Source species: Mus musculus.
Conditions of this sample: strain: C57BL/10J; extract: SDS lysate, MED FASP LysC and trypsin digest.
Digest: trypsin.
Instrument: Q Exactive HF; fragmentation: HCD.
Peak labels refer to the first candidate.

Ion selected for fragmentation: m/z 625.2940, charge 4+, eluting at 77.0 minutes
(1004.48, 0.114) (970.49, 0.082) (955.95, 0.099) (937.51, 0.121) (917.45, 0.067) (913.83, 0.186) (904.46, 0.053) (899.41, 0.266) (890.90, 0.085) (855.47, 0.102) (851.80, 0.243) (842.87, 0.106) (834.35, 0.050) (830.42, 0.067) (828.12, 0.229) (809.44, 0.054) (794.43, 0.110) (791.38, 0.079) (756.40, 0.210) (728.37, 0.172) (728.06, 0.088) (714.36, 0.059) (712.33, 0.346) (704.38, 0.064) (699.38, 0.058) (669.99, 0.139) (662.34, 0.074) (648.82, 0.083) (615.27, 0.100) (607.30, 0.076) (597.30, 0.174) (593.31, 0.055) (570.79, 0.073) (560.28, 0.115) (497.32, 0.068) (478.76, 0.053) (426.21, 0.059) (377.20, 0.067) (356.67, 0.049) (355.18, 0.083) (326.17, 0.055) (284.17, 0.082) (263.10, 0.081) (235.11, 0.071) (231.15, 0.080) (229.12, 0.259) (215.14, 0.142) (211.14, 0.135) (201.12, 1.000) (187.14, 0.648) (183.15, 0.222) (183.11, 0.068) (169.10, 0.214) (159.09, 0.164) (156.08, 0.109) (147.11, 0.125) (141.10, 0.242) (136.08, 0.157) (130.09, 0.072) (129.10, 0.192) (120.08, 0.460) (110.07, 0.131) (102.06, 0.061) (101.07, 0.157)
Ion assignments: imm Q (101.07), imm E (102.06), imm H (110.07), imm F (120.08), y1-H2O (129.10), y1-NH3 (130.09), imm Y (136.08), y1 (147.11), a2 (201.12), b2 (229.12), y2 (284.17), int(DPI) (326.17), y6++ (356.67), y5 (615.27), y17+++ (669.99), y6 (712.33), y14-NH3++ (834.35), y14++ (842.87), y15-NH3++ (890.90), y15++ (899.41), y16++ (955.95), y17++ (1004.48)
Best hit: DLFDPIIEERH[+15.9949]GGYQPSDEHK
Probability: 35%